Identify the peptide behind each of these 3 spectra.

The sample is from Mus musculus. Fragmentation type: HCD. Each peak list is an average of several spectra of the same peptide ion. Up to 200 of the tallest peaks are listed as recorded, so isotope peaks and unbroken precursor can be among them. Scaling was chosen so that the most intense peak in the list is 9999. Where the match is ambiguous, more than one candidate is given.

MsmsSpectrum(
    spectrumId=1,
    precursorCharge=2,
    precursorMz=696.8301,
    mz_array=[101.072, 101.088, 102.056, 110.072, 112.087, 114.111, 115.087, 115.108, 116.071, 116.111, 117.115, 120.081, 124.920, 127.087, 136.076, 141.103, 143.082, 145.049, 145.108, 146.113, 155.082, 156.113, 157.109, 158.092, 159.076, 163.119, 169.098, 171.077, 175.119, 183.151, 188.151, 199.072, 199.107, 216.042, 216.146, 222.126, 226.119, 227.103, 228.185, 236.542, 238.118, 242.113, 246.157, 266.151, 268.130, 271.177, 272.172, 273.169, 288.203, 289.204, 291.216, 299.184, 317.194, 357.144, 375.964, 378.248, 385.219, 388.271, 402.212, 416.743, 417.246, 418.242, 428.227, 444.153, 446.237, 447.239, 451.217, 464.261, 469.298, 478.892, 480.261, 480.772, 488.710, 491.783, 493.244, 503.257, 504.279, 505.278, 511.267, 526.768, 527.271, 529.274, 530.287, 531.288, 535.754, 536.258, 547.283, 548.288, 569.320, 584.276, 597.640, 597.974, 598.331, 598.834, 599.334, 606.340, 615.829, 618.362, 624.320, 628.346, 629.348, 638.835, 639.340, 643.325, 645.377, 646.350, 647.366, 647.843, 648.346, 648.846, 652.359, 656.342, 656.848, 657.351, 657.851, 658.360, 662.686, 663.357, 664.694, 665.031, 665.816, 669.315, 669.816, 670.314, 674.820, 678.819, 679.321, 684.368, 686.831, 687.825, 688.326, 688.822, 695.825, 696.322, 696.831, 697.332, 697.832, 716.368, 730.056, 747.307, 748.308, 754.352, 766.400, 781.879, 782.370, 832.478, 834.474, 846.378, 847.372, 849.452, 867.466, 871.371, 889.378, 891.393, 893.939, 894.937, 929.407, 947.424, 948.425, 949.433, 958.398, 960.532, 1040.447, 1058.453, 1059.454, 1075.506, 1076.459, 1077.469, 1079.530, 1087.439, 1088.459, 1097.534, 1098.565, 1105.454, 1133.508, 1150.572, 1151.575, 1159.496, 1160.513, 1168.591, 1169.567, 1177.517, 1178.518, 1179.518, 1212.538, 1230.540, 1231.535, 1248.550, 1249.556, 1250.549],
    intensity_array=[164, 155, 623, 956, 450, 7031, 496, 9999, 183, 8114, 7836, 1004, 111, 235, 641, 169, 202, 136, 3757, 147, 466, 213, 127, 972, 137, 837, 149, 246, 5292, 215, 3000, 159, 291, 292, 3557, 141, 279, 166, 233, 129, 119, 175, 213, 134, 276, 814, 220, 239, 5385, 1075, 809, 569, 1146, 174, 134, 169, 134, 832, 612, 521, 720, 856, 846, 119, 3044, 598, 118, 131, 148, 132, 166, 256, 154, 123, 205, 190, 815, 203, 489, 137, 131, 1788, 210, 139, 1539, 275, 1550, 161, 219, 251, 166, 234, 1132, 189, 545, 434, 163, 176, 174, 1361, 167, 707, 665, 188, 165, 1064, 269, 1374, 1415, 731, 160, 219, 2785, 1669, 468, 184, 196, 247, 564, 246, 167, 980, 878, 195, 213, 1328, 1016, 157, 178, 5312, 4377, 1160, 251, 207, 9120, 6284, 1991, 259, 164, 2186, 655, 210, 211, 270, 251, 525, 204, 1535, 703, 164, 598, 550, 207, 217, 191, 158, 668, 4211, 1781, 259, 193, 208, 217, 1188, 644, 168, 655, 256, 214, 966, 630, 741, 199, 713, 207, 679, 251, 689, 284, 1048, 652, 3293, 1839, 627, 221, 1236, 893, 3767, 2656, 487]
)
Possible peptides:
* (itraq4)-ATETVY(ph)SEIR (near certain)
Marked peaks: [(175.12, "y_1"), (288.20, "y_2"), (417.25, "y_3"), (504.28, "y_4"), (747.31, "y_5"), (846.38, "y_6"), (947.42, "y_7"), (1076.46, "y_8"), (1177.52, "y_9"), (216.15, "b_1"), (317.19, "b_2"), (446.24, "b_3"), (547.28, "b_4"), (646.35, "b_5"), (889.38, "b_6"), (1105.45, "b_8"), (157.11, "y_1-H2O"), (158.09, "y_1-NH3"), (271.18, "y_2-NH3"), (929.41, "y_7-H2O"), (1058.45, "y_8-H2O"), (1159.50, "y_9-H2O"), (299.18, "b_2-H2O"), (428.23, "b_3-H2O"), (529.27, "b_4-H2O"), (628.35, "b_5-H2O"), (871.37, "b_6-H2O"), (958.40, "b_7-H2O"), (1087.44, "b_8-H2O"), (188.15, "a_1"), (418.24, "a_3"), (618.36, "a_5"), (1077.47, "a_8"), (647.84, "parent-H3PO4++"), (687.83, "parent-H2O++"), (696.83, "parent++"), (444.15, "internal TVY(ph)"), (102.06, "immonium E"), (112.09, "immonium R-NH3"), (136.08, "immonium Y"), (216.04, "immonium Y(ph)"), (145.11, "intact tag"), (114.11, "tag reporter"), (115.11, "tag reporter"), (116.11, "tag reporter"), (117.12, "tag reporter"), (146.11, "intact tag M+1"), (289.20, "y_2 M+1"), (447.24, "b_3 M+1"), (505.28, "y_4 M+1"), (530.29, "b_4-H2O M+1"), (531.29, "b_4-H2O M+2"), (548.29, "b_4 M+1"), (629.35, "b_5-H2O M+1"), (648.35, "parent-H3PO4++ M+1"), (648.85, "parent-H3PO4++ M+2"), (688.33, "parent-H2O++ M+1"), (688.82, "parent-H2O++ M+2"), (697.33, "parent++ M+1"), (697.83, "parent++ M+2"), (748.31, "y_5 M+1"), (847.37, "y_6 M+1"), (948.43, "y_7 M+1"), (949.43, "y_7 M+2"), (1059.45, "y_8-H2O M+1"), (1088.46, "b_8-H2O M+1"), (1160.51, "y_9-H2O M+1"), (1178.52, "y_9 M+1"), (1179.52, "y_9 M+2")]

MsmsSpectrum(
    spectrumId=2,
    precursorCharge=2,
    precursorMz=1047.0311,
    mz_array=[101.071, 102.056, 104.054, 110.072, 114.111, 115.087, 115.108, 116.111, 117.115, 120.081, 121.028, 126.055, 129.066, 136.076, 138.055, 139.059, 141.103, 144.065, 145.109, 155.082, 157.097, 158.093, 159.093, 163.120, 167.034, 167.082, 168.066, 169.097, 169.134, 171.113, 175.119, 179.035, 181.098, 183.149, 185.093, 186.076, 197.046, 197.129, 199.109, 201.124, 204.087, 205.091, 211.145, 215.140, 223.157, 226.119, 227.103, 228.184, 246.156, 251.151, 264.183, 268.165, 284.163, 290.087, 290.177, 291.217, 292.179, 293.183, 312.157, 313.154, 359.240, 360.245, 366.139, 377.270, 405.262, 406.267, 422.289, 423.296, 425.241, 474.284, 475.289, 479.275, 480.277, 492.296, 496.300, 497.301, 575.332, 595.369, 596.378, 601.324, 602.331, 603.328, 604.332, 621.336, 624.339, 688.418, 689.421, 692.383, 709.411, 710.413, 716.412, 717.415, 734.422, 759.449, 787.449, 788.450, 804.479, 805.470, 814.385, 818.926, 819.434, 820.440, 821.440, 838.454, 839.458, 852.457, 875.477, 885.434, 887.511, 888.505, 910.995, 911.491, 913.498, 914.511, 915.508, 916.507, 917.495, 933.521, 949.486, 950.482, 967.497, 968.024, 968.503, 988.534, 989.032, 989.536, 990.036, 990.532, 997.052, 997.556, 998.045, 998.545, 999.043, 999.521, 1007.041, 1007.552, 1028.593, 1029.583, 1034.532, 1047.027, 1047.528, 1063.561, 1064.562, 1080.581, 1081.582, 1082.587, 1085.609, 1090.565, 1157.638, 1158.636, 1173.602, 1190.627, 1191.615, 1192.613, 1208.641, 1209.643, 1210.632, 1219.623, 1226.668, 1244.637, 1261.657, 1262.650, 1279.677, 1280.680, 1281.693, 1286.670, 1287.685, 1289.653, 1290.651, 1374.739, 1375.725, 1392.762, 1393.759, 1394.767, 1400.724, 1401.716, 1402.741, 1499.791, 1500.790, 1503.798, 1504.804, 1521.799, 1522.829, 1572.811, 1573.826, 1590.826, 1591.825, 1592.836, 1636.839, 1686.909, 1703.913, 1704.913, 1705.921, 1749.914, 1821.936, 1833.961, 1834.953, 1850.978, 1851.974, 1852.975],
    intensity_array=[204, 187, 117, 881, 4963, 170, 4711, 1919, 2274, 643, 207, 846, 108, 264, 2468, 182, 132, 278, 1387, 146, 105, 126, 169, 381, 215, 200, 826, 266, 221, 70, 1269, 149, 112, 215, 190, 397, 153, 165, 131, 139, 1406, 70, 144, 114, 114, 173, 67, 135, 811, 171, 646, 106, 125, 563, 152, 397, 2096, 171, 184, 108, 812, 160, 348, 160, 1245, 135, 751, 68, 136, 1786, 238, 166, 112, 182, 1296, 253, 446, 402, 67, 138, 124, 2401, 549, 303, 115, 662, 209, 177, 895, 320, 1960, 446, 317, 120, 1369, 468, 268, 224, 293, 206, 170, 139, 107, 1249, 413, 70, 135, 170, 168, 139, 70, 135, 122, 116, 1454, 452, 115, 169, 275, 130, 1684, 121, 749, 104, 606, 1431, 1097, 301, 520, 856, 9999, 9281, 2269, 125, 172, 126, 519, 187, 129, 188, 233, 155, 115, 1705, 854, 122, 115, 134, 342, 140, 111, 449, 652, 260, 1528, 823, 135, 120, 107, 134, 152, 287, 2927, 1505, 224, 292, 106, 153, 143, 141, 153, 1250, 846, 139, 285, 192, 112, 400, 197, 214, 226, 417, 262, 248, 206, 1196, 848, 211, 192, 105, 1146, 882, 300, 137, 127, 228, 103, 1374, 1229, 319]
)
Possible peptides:
* (itraq4)-FLS(ph)ELAQLEENVHLAR (near certain)
Marked peaks: [(175.12, "y_1"), (246.16, "y_2"), (359.24, "y_3"), (496.30, "y_4"), (595.37, "y_5"), (709.41, "y_6"), (838.45, "y_7"), (967.50, "y_8"), (1080.58, "y_9"), (1208.64, "y_10"), (1279.68, "y_11"), (1392.76, "y_12"), (1521.80, "y_13"), (292.18, "b_1"), (405.26, "b_2"), (814.39, "b_5"), (158.09, "y_1-NH3"), (479.28, "y_4-NH3"), (692.38, "y_6-NH3"), (949.49, "y_8-H2O"), (1063.56, "y_9-NH3"), (1190.63, "y_10-H2O"), (1191.62, "y_10-NH3"), (1261.66, "y_11-H2O"), (1262.65, "y_11-NH3"), (1374.74, "y_12-H2O"), (1375.73, "y_12-NH3"), (1503.80, "y_13-H2O"), (1590.83, "y_14-H3PO4"), (1703.91, "y_15-H3PO4"), (852.46, "y_15-H3PO4++"), (474.28, "b_3-H3PO4"), (603.33, "b_4-H3PO4"), (716.41, "b_5-H3PO4"), (787.45, "b_6-H3PO4"), (915.51, "b_7-H3PO4"), (1028.59, "b_8-H3PO4"), (1157.64, "b_9-H3PO4"), (1286.67, "b_10-H3PO4"), (1400.72, "b_11-H3PO4"), (1499.79, "b_12-H3PO4"), (1636.84, "b_13-H3PO4"), (818.93, "b_13-H3PO4++"), (875.48, "b_14-H3PO4++"), (911.00, "b_15-H3PO4++"), (264.18, "a_1"), (377.27, "a_2"), (998.05, "parent-H3PO4++"), (1047.03, "parent++"), (223.16, "internal HL-CO"), (251.15, "internal HL"), (101.07, "immonium Q"), (102.06, "immonium E"), (110.07, "immonium H"), (120.08, "immonium F"), (145.11, "intact tag"), (114.11, "tag reporter"), (115.11, "tag reporter"), (116.11, "tag reporter"), (117.12, "tag reporter"), (293.18, "b_1 M+1"), (360.25, "y_3 M+1"), (406.27, "b_2 M+1"), (475.29, "b_3-H3PO4 M+1"), (480.28, "y_4-NH3 M+1"), (497.30, "y_4 M+1"), (596.38, "y_5 M+1"), (604.33, "b_4-H3PO4 M+1"), (710.41, "y_6 M+1"), (717.42, "b_5-H3PO4 M+1"), (788.45, "b_6-H3PO4 M+1"), (819.43, "b_13-H3PO4++ M+1"), (839.46, "y_7 M+1"), (911.49, "b_15-H3PO4++ M+1"), (916.51, "b_7-H3PO4 M+1"), (950.48, "y_8-H2O M+1"), (968.50, "y_8 M+1"), (998.55, "parent-H3PO4++ M+1"), (999.04, "parent-H3PO4++ M+2"), (1029.58, "b_8-H3PO4 M+1"), (1047.53, "parent++ M+1"), (1064.56, "y_9-NH3 M+1"), (1081.58, "y_9 M+1"), (1082.59, "y_9 M+2"), (1158.64, "b_9-H3PO4 M+1"), (1192.61, "y_10-NH3 M+1"), (1209.64, "y_10 M+1"), (1210.63, "y_10 M+2"), (1280.68, "y_11 M+1"), (1281.69, "y_11 M+2"), (1287.69, "b_10-H3PO4 M+1"), (1393.76, "y_12 M+1"), (1394.77, "y_12 M+2"), (1401.72, "b_11-H3PO4 M+1"), (1402.74, "b_11-H3PO4 M+2"), (1500.79, "b_12-H3PO4 M+1"), (1504.80, "y_13-H2O M+1"), (1591.83, "y_14-H3PO4 M+1"), (1592.84, "y_14-H3PO4 M+2"), (1704.91, "y_15-H3PO4 M+1"), (1705.92, "y_15-H3PO4 M+2")]

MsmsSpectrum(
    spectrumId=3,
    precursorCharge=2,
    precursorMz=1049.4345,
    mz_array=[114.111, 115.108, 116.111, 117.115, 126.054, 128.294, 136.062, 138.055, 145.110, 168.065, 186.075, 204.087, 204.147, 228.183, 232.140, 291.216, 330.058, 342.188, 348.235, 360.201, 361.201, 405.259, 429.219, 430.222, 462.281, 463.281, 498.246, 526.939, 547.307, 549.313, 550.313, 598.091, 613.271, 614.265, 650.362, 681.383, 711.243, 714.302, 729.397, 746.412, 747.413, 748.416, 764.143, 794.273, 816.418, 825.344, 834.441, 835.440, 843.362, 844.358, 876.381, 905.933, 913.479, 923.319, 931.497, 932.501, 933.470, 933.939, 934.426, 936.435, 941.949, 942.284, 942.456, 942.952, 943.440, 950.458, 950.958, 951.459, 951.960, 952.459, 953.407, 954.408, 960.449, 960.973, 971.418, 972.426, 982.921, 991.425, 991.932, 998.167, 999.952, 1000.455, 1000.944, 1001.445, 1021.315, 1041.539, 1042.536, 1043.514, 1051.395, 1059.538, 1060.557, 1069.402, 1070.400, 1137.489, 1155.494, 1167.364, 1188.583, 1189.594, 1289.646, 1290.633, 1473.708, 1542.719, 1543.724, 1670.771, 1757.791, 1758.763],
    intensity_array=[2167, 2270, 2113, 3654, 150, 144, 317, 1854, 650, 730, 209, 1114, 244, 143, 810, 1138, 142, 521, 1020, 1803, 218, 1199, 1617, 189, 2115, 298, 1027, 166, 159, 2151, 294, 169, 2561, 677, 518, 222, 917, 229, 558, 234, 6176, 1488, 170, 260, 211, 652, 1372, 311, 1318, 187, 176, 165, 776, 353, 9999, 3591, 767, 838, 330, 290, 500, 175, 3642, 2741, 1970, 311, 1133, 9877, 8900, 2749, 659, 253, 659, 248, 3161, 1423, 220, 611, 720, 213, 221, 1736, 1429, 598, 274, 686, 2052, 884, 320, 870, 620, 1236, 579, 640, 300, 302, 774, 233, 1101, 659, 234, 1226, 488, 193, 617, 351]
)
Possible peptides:
* (itraq4)-SQS(ph)S(ph)DTEQPSPTSGGGK(itraq4) (near certain)
Marked peaks: [(291.22, "y_1"), (348.24, "y_2"), (405.26, "y_3"), (462.28, "y_4"), (549.31, "y_5"), (650.36, "y_6"), (747.41, "y_7"), (834.44, "y_8"), (931.50, "y_9"), (1059.54, "y_10"), (1188.58, "y_11"), (1289.65, "y_12"), (232.14, "b_1"), (360.20, "b_2"), (1167.36, "b_8"), (729.40, "y_7-H2O"), (816.42, "y_8-H2O"), (913.48, "y_9-H2O"), (1041.54, "y_10-H2O"), (1042.54, "y_10-NH3"), (1473.71, "y_14-H3PO4"), (342.19, "b_2-H2O"), (429.22, "b_3-H3PO4"), (711.24, "b_5-H3PO4"), (1021.32, "b_7-H2O"), (1069.40, "b_8-H3PO4"), (204.15, "a_1"), (1000.46, "parent-H3PO4++"), (145.11, "intact tag"), (114.11, "tag reporter"), (115.11, "tag reporter"), (116.11, "tag reporter"), (117.12, "tag reporter"), (361.20, "b_2 M+1"), (430.22, "b_3-H3PO4 M+1"), (463.28, "y_4 M+1"), (550.31, "y_5 M+1"), (748.42, "y_7 M+1"), (835.44, "y_8 M+1"), (932.50, "y_9 M+1"), (1000.94, "parent-H3PO4++ M+1"), (1001.45, "parent-H3PO4++ M+2"), (1060.56, "y_10 M+1"), (1070.40, "b_8-H3PO4 M+1"), (1189.59, "y_11 M+1"), (1290.63, "y_12 M+1")]